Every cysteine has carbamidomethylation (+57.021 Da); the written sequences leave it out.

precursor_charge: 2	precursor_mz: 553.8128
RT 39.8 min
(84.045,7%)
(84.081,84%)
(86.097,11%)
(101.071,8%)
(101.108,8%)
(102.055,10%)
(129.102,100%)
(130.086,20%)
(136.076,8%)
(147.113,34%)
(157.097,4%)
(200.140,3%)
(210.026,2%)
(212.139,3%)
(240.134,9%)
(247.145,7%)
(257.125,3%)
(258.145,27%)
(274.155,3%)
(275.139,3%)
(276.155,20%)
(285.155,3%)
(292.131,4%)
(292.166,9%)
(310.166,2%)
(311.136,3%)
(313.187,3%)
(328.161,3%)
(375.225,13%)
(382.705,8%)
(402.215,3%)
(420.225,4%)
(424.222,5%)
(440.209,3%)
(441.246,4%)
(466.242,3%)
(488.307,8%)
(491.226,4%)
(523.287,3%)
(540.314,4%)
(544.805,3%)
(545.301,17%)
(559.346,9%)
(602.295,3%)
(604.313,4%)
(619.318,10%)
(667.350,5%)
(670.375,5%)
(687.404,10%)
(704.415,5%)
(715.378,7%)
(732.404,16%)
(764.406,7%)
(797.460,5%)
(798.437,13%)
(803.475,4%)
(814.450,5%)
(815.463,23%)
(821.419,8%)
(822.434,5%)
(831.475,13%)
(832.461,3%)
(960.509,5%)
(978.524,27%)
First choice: KYQQALVEK (0.99)
PTMs: none
Precursor mass error: -1.9 ppm
Intensity explained: 86%
Bonds covered: 8 of 8
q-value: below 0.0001
Precursor neutral mass: 1105.611 Da
Residues whose order the peaks leave open: none
Peak identities: y1 at 147.113 | y2 at 276.155 | y3 at 375.225 | y4 at 488.307 | y5 at 559.346 | y6 at 687.404 | y7 at 815.463 | y8 at 978.524 | b2 at 292.166 | b3 at 420.225 | b5 at 619.318 | b5++ at 310.166 | b6 at 732.404 | b7 at 831.475 | b8 at 960.509 | y1-H2O at 129.102 | y1-NH3 at 130.086 | y2-H2O at 258.145 | y6-NH3 at 670.375 | y7-H2O at 797.460 | y7-NH3 at 798.437 | b2-H2O at 274.155 | b2-NH3 at 275.139 | b3-H2O at 402.215 | b5-NH3 at 602.295 | b6-NH3 at 715.378 | b7-NH3 at 814.450 | a1 at 101.108 | a7 at 803.475 | parent-H2O++ at 544.805 | parent-NH3++ at 545.301 | int(QQ) at 257.125 | int(YQ) at 292.131 | int(QAL) at 313.187 | int(QQA) at 328.161 | int(QQAL) at 441.246 | int(YQQA) at 491.226 | Imm-E-H2O at 84.045 | Imm-K-NH3 at 84.081 | Imm-L/I at 86.097 | Imm-Q at 101.071 | Imm-E at 102.055 | Imm-Y at 136.076

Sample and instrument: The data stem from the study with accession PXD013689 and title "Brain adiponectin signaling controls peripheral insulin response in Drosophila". Source organism: Drosophila melanogaster. Protease for the digest: trypsin. Instrument for these spectra: Q Exactive.